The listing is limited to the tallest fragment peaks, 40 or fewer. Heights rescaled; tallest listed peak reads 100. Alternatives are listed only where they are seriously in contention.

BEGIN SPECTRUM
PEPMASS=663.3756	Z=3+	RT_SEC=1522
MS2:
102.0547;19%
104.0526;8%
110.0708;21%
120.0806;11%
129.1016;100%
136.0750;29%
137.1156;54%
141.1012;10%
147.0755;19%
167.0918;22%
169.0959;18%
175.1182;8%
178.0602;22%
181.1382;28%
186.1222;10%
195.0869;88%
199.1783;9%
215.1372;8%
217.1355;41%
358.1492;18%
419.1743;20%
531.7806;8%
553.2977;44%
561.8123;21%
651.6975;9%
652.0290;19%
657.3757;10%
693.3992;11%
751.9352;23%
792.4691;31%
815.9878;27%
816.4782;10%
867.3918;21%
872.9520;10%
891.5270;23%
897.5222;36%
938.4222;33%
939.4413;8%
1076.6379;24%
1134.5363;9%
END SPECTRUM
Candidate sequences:
1) GHYKGQQIGKVVQVYRK - very likely
Chemical formula: C90H146N28O23
Intensity explained: 49%
Order taken from the database: G1-H2, G5-I8, G9-K10, Q13-K17
What each peak is: y1-H2O+ 129.1016, b2+ 195.0869, y15++ 897.5222, y6+ 792.4691, Y immonium 136.0750, y14++ 815.9878, y9+ 1076.6379, y13++ 751.9352, y7+ 891.5270, a2+ 167.0918, H immonium 110.0708, b3+ 358.1492, y5+ 693.3992, p-H2O+++ 657.3757

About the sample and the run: Material from Homo sapiens was analysed. Conditions of this sample: material: cell lysate; method: SILAC, Q Exactive; silac pair: MCF-10A vs MCF-7. The digesting enzyme was trypsin. Fragmentation used: HCD.